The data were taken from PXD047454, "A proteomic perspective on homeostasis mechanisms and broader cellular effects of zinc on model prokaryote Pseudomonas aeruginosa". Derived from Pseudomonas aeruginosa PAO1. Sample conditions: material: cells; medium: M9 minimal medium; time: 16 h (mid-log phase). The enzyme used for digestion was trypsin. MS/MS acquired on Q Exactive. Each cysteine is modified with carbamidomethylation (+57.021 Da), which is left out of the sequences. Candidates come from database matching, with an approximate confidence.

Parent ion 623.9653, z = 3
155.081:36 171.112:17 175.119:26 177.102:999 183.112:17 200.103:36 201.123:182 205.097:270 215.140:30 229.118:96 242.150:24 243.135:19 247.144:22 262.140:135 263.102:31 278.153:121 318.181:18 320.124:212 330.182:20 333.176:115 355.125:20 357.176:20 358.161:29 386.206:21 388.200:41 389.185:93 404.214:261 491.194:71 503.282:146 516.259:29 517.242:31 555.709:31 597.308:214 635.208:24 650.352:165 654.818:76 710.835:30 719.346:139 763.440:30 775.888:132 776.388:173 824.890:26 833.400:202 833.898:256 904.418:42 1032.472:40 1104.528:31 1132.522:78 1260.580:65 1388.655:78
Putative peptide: GFDLEDFRDQLQQMK
Conf.: probable, 90%
Not ruled out: none close
PTMs: none | Calculated mass: 1868.8727 Da | Explained intensity: 69% | Protein's organism: Pseudomonas aeruginosa | Precursor neutral mass: 1868.874 Da
Fragment matches:
y2	278.153
y9++	597.308
y10++	654.818
y11++	719.346
y12++	775.888
y13++	833.400
b2	205.097
b3	320.124
y3-H2O	388.200
y3-NH3	389.185
y4-H2O	516.259
y4-NH3	517.242
y11-NH3++	710.835
y13-NH3++	824.890
a2	177.102
int. DL-CO	201.123
int. LE-CO	215.140
int. DL	229.118
int. QL	242.150
int. LE	243.135
int. FD	263.102
int. DQL	357.176
int. DLE	358.161
y12++ isotope	776.388
y13++ isotope	833.898